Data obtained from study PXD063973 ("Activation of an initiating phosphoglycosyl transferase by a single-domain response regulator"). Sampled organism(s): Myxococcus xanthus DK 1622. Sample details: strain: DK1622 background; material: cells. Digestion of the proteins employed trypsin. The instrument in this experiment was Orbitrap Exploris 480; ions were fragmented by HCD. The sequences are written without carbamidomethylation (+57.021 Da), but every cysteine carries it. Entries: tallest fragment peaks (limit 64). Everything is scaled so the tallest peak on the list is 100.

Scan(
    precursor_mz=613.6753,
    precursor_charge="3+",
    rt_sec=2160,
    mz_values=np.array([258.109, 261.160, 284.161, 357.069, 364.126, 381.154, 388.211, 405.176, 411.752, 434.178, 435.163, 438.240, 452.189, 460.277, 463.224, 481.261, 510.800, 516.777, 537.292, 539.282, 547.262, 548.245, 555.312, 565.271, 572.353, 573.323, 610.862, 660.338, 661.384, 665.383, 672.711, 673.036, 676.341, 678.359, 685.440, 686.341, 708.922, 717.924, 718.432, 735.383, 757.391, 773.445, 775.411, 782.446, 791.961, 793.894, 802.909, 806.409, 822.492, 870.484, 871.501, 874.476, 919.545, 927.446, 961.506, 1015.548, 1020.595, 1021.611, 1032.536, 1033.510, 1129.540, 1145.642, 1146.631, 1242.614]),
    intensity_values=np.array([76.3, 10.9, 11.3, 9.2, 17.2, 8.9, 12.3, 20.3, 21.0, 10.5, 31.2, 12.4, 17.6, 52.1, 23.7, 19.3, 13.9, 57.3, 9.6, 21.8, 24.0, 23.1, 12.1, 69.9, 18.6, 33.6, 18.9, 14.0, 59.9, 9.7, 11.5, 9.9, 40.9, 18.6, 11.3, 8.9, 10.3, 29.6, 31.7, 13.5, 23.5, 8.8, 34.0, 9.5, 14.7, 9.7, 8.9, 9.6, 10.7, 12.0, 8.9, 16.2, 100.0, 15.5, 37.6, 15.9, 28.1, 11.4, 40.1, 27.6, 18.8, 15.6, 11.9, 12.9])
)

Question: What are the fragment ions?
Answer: 572.35 y5, 685.44 y6, 822.49 y7, 411.75 y7^2, 919.55 y8, 460.28 y8^2, 1020.60 y9, 510.80 y9^2, 610.86 y11^2, 661.38 y12^2, 717.92 y13^2, 258.11 b3, 405.18 b4, 708.92 y13-18^2, 782.45 y14-18^2, 718.43 y13^2 M+1

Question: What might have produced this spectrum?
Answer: DAAFLTSLTPHLLNAVR (confidence 0.99)
Likely interfering peptide: QHDALLGAEDPKLSEMALLASVVHTYQK [z=5] - 381.15 b3, 452.19 b4, 539.28 y4, 565.27 b5, 676.34 y5, 678.36 b6, 735.38 b7, 775.41 y6, 874.48 y7, 961.51 y8